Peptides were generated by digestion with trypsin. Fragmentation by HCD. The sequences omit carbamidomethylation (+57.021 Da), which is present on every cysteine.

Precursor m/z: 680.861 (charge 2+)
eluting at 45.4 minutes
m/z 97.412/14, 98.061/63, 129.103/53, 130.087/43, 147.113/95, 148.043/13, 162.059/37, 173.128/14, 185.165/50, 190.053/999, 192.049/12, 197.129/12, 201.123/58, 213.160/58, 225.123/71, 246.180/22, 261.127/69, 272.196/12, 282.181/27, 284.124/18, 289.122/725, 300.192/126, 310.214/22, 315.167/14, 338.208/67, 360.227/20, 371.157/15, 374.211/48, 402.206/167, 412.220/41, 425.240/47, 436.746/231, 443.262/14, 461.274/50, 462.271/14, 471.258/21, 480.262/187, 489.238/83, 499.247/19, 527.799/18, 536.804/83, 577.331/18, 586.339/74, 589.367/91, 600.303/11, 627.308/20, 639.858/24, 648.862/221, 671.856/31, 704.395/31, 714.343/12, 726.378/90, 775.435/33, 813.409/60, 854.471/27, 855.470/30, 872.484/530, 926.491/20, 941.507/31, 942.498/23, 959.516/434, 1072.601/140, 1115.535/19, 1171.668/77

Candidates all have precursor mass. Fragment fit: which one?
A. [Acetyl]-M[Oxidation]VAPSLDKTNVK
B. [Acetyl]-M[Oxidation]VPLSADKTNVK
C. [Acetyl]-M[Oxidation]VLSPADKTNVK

C, that is, [Acetyl]-M[Oxidation]VLSPADKTNVK. b and y ions matched in the spectrum: 13 for A, 14 for B and 20 for C.

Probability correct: 0.99
Marked peaks:
147.113  y1 +K
246.180  y2 +V
360.227  y3 +N
461.274  y4 +T
589.367  y5 +K
704.395  y6 +D
775.435  y7 +A
872.484  y8 +P
436.746  y8^2
959.516  y9 +S
480.262  y9^2
1072.601  y10 +L
536.804  y10^2
1171.668  y11 +V
586.339  y11^2
190.053  b1 +[Acetyl]-M[Oxidation]
289.122  b2 +V
402.206  b3 +L
489.238  b4 +S
1115.535  b10
129.103  y1-H2O
130.087  y1-NH3
443.262  y4-H2O
854.471  y8-H2O
941.507  y9-H2O
942.498  y9-NH3
471.258  y9-H2O^2
527.799  y10-H2O^2
577.331  y11-H2O^2
225.123  b2-CH4SO
338.208  b3-CH4SO
425.240  b4-CH4SO
162.059  a1
261.127  a2
374.211  a3
648.862  precursor-CH4SO^2
671.856  precursor-H2O^2
173.128  int. LS-CO
185.165  int. VL-CO
201.123  int. LS
213.160  int. VL
282.181  int. VLS-H2O
284.124  int. PAD
300.192  int. VLS
315.167  int. ADK
371.157  int. SPAD
412.220  int. PADK
627.308  int. PADKTN
855.470  y8-H2O 13C